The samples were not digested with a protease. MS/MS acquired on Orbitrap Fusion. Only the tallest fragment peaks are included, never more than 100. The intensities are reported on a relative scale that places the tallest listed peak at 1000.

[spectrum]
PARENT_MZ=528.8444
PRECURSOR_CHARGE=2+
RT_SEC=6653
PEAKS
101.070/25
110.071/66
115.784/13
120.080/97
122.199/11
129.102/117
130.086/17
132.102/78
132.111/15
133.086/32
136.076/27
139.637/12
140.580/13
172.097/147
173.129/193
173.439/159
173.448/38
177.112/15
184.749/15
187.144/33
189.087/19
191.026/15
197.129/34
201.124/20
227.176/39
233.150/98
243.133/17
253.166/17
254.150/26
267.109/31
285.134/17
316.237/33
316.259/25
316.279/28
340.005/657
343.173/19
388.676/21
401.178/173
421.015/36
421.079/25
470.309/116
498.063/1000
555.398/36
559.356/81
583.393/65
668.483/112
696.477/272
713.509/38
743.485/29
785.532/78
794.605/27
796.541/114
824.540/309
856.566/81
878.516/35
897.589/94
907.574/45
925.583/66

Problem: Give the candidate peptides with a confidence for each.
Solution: SLIRILQTI
Confidence in the match: 99%

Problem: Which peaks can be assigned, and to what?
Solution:
imm(Q) 101.070
y1 132.102
a2 173.129
b2 201.124
y2 233.150
b4 470.309
a5 555.398
b5 583.393
a6 668.483
b6 696.477
y6 743.485
a7 796.541
b7 824.540
y7 856.566
a8 897.589
b8-H2O 907.574
b8 925.583

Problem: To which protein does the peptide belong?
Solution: DENN domain-containing protein 5B (DENND5B, Q6ZUT9), residues 1249 to 1257.

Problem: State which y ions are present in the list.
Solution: y1, y2, y6 and y7.